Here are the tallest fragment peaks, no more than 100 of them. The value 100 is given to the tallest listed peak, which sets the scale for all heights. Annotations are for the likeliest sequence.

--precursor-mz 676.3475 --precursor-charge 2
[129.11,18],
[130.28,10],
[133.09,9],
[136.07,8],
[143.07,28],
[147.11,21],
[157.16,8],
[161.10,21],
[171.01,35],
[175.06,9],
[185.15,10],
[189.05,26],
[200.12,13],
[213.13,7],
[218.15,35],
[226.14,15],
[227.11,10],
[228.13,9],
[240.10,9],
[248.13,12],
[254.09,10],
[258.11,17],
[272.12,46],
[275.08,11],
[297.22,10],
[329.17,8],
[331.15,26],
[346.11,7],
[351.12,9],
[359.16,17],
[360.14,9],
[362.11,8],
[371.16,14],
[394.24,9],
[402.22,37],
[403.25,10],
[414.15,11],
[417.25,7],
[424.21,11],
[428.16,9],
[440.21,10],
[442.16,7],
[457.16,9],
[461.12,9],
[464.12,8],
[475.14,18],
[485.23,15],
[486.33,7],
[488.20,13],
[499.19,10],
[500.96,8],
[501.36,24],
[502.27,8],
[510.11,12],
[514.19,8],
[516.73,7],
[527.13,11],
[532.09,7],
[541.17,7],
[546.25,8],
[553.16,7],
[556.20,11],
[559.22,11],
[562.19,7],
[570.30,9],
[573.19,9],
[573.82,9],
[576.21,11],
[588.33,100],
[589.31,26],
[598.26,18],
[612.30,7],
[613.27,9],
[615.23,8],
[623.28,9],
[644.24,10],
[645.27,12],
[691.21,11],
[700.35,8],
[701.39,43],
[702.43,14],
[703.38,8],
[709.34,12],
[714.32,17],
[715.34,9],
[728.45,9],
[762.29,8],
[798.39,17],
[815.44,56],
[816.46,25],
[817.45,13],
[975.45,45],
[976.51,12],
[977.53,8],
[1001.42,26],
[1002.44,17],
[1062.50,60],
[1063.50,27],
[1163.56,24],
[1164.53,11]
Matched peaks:
mz,ion
147.11,y(1)
161.10,a(2)
171.01,b(2)-18
189.05,b(2)
200.12,y(2)-18
218.15,y(2)
272.12,b(3)-18
331.15,y(3)
359.16,b(4)-18
402.22,y(4)
403.25,y(4) isotope
488.20,y(9)^2+
501.36,y(5)
502.27,y(5) isotope
570.30,y(6)-18
588.33,y(6)
589.31,y(6) isotope
701.39,y(7)
702.43,y(7) isotope
798.39,y(8)-17
815.44,y(8)
816.46,y(8) isotope
975.45,y(9)
976.51,y(9) isotope
1062.50,y(10)
1063.50,y(10) isotope
1163.56,y(11)
1164.53,y(11) isotope
Shortlist:
1. STTSC(cam)NISVALAK	0.99
Modifications: carbamidomethylation on C5
Chemical formula: C55H98N16O21S
Monoisotopic mass: 1350.6813 Da
Explained intensity: 51%
Protein match: Light-independent protochlorophyllide reductase iron-sulfur ATP-binding protein (chlL, Q115L1)
Residues: 14-26
Precursor neutral mass: 1350.680 Da
Residues the ladder does not order: S1-T2

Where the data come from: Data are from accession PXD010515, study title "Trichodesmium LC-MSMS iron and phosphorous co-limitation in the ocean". Organism of origin: Trichodesmium erythraeum IMS101. Recorded for this sample: strain: IMS101. The digestion used trypsin. Measurements were performed with Orbitrap Fusion as the instrument. Fragments were measured at unit resolution, so match them within 0.5 m/z.